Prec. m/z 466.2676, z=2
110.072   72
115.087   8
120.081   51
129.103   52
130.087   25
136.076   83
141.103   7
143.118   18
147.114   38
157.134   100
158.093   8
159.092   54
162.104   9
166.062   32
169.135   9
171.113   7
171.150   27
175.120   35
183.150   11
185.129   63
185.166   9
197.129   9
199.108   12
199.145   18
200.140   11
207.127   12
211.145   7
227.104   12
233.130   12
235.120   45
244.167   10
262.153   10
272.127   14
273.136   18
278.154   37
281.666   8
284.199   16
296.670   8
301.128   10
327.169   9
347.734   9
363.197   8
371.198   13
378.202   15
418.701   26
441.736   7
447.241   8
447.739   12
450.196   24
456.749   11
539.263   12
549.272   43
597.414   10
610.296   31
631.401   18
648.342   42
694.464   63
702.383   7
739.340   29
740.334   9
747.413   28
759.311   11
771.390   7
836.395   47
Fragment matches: {"y_1-H2O": 129.103, "y_1-NH3": 130.087, "y_1": 147.114, "a_2": 157.134, "b_2": 185.129, "internal VGD": 272.127, "y_2": 278.154, "b_3": 284.199, "y_5": 549.272, "y_6": 648.342, "y_7": 747.413}
Peptide: ALVVVGDMK
Certainty: secure
Alternatives: nothing close
Mods: none | Chemical formula: C41H74N10O12S | Monoisotopic mass: 930.5208 Da | Error: -0.2 ppm | Cleavages seen: 5 of 8 | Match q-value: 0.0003 | Neutral mass: 930.521 Da | Residues whose order the peaks leave open: A1-L2, V5-D7

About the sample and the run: Proteins were digested with trypsin. Fragmentation by HCD.